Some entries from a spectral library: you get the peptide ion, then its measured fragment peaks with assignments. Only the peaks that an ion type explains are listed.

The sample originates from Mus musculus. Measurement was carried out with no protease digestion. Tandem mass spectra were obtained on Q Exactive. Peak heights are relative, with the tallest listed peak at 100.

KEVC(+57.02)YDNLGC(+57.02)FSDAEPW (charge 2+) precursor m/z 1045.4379
302.148|100.0 "y2"
1788.709|28.6 "b15"
205.096|11.7 "y1"
795.327|4.4 "b6"
1022.458|4.2 "b8"
1386.573|3.9 "b11"
120.081|3.8 "Imm-F"
1239.498|3.6 "b10"
909.366|2.9 "b7"
1079.479|2.9 "b9"
1771.706|2.7 "b15-NH3"
136.075|2.5 "Imm-Y"
357.211|2.0 "b3"
1588.632|1.9 "b13"
680.302|1.8 "b5"
1659.674|1.7 "b14"
1005.428|1.4 "b8-NH3"
1473.594|1.4 "b12"
159.091|1.3 "Imm-W"
777.311|1.2 "b6-H2O"
413.178|1.2 "y3-H2O"
133.042|1.2 "Imm-C(cam)"
431.191|1.2 "y3"
517.246|1.1 "b4"
Confidence: 99%